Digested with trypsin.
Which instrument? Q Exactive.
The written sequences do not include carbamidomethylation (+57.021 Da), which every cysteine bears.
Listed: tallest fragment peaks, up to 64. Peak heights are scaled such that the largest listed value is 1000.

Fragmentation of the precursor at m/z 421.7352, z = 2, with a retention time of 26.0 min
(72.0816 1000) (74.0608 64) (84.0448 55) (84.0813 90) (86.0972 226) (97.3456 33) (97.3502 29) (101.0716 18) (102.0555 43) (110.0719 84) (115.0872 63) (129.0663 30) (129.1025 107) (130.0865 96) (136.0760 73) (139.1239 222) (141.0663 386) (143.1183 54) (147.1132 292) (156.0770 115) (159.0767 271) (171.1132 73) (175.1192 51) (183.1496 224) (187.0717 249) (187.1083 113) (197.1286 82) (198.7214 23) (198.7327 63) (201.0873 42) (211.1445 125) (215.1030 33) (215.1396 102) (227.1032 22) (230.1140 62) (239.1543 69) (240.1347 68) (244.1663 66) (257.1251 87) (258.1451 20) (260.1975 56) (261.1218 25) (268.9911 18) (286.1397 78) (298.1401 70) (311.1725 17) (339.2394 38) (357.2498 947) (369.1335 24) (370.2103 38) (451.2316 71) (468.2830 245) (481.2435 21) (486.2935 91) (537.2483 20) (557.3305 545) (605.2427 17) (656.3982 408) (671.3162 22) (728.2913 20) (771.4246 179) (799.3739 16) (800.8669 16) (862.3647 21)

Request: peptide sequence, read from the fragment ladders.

Precursor record: m/z 421.7352 | charge 2+ | neutral mass 841.456 Da.

We read the y series from the C-terminus, starting from water plus a proton (19.018):
y1 147.1132: +128.0954 = K
y2 260.1975: +113.0843 = L/I
y3 357.2498: +97.0523 = P
y4 486.2935: +129.0437 = E
y5 557.3305: +71.0370 = A
y6 656.3982: +99.0677 = V
y7 771.4246: +115.0264 = D
Step from the last y ion to MH+: 71.04 = A

b ladder (N-terminus first), start = proton (1.007):
b? 187.0717: +186.0644 = perhaps W, or A + D, or E + G (order unknown)
b? 286.1397: +99.0680 = V

The match is the peptide ADVAEPIK. Its calculated mass is 841.455 Da. The steps do not tell L from I, so the letters chosen there are not shown by the ladders.

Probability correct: 0.99
Explained peaks: 72.0816 is V immonium, 357.2498 is y3, 557.3305 is y5, 656.3982 is y6, 147.1132 is y1, 159.0767 is a2, 187.0717 is b2, 468.2830 is y4-H2O, 86.0972 is L/I immonium, 183.1496 is int(PI-CO), 771.4246 is y7, 211.1445 is int(PI), 187.1083 is int(DV-CO), 129.1025 is y1-H2O, 130.0865 is y1-NH3, 486.2935 is y4, 84.0813 is K-NH3 immonium, 286.1397 is b3, 171.1132 is int(VA), 298.1401 is int(AEP), 260.1975 is y2, 84.0448 is E-H2O immonium, 143.1183 is int(VA-CO), 102.0555 is E immonium, 201.0873 is int(AE), 339.2394 is y3-H2O, 215.1030 is int(DV), 227.1032 is int(EP), 258.1451 is a3